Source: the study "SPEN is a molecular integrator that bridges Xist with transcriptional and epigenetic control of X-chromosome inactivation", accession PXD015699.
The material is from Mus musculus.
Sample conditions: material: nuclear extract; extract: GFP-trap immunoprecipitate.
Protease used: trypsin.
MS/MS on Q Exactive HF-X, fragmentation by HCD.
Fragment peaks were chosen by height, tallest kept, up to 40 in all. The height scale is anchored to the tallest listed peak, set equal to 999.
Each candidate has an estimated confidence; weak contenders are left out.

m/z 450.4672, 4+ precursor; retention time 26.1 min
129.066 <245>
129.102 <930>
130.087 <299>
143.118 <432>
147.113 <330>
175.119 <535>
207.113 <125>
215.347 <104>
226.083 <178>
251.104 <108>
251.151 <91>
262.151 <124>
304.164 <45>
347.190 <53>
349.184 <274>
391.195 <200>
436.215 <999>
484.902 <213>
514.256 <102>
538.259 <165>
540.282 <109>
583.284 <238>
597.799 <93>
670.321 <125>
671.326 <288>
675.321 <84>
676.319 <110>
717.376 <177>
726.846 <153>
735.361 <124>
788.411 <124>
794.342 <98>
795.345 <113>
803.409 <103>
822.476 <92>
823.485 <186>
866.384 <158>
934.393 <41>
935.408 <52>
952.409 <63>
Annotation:
mz,ion
175.119,y1
304.164,y2
391.195,y3
514.256,y12^3+
538.259,y4
540.282,y8^2+
597.799,y9^2+
671.326,y10^2+
726.846,y11-NH3^2+
735.361,y11^2+
Leading candidate: NSGAQFDRKEQFSER
Posterior probability: 99%
Modifications: none
Molecular formula: C75H115N25O27
Error: +0.2 ppm
Share of listed intensity explained: 22%
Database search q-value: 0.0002
Protein: PCF11 cleavage and polyadenylation factor subunit (Pcf11, A0A9S4HM55)
Protein's organism: Mus musculus
Measured neutral mass: 1797.840 Da
Residues whose order the peaks leave open: N1-G3, R8-Q11